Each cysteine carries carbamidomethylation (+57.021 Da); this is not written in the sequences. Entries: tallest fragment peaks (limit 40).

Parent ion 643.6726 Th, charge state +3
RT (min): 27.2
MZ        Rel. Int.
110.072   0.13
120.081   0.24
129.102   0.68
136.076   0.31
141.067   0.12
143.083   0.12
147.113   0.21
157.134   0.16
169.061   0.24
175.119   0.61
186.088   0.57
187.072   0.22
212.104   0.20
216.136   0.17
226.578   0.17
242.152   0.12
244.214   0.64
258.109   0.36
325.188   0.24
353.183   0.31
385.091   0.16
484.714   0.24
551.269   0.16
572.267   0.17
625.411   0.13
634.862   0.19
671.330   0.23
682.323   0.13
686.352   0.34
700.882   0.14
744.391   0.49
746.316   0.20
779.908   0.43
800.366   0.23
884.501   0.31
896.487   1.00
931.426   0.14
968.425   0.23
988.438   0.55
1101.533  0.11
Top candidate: EGALASSTTSKPLPEVGQ(deam)R (0.85)
Elemental formula: C81H137N23O31
Calculated monoisotopic mass: 1927.9851 Da
Intensity explained: 38%
Peak labels: 175.119 [y1], 686.352 [y6], 896.487 [y8], 744.391 [y14²⁺], 779.908 [y15²⁺], 187.072 [b2], 258.109 [b3], 572.267 [y5-NH3], 169.061 [b2-H2O], 353.183 [b4-H2O], 242.152 [internal GAL]

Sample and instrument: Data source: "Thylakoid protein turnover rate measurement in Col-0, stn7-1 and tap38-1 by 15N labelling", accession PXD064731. Source organism: Arabidopsis thaliana. The sample: strain: Col-0; genotype: wild type; treatment: 15N metabolic labelling. For digestion, trypsin was used. The measurements used Orbitrap Exploris 240 as the mass spectrometer and HCD for fragmentation.